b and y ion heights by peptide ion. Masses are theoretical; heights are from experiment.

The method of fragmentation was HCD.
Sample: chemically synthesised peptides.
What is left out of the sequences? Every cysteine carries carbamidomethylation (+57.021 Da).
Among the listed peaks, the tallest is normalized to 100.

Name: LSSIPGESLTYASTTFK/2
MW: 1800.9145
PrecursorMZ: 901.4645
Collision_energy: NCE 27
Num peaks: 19
147.11 1 y1
201.12 9 b2
288.16 20 b3
294.18 2 y2
395.23 2 y3
401.24 6 b4
496.28 2 y4
583.31 5 y5
654.35 6 y6
701.35 81 y13(2+)
757.89 5 y14(2+)
817.41 7 y7
918.46 10 y8
1031.54 4 y9
1118.57 10 y10
1247.62 3 y11
1304.64 8 y12
1306.65 1 b13
1401.69 100 y13

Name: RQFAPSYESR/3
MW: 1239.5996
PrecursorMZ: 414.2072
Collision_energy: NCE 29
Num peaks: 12
175.12 27 y1
252.14 3 b4(2+)
262.15 43 y2
285.17 60 b2
369.67 10 y6(2+)
391.19 46 y3
432.24 100 b3
503.27 99 b4
554.26 41 y4
641.29 37 y5
687.36 9 b6
738.34 36 y6

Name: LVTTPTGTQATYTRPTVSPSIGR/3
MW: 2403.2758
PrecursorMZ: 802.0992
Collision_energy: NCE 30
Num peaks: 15
213.16 14 b2
314.21 5 b3
415.26 1 b4
667.36 3 y12(2+)
717.89 1 y13(2+)
753.41 7 y14(2+)
817.44 4 y15(2+)
867.96 3 y16(2+)
896.47 12 y17(2+)
913.51 4 y9
946.99 12 y18(2+)
987.02 7 b19(2+)
995.52 100 y19(2+)
1046.05 12 y20(2+)
1096.57 39 y21(2+)

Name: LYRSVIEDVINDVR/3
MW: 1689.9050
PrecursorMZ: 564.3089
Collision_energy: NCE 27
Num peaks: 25
175.12 4 y1
252.13 2 y4(2+)
274.19 12 y2
308.67 14 y5(2+)
310.18 2 b5(2+)
358.21 3 y6(2+)
366.72 3 b6(2+)
389.21 12 y3
431.25 5 b7(2+)
433.26 2 b3
480.24 2 y8(2+)
488.76 38 b8(2+)
503.26 94 y4
538.29 9 b9(2+)
616.34 100 y5
619.36 25 b5
707.89 3 y12(2+)
715.41 14 y6
732.44 23 b6
789.42 2 y13(2+)
830.44 23 y7
861.48 13 b7
959.48 12 y8
976.51 58 b8
1075.58 33 b9

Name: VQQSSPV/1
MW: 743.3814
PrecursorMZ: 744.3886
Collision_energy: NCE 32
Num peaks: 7
215.14 72 y2
228.13 100 b2
302.17 25 y3
356.19 61 b3
443.22 10 b4
517.26 11 y5
530.26 11 b5

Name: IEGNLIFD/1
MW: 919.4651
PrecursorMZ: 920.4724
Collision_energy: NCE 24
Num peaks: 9
243.13 3 b2
300.16 82 b3
414.20 15 b4
507.28 5 y4
527.28 60 b5
621.32 3 y5
640.37 100 b6
678.35 7 y6
787.43 27 b7

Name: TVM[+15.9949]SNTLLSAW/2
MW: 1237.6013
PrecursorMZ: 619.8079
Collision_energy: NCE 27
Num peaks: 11
201.12 5 b2
205.10 100 y1
276.13 37 y2
348.16 5 b3
363.17 10 y3
476.25 6 y4
650.28 14 b6
763.37 17 b7
876.45 5 b8
963.48 4 b9
1034.52 5 b10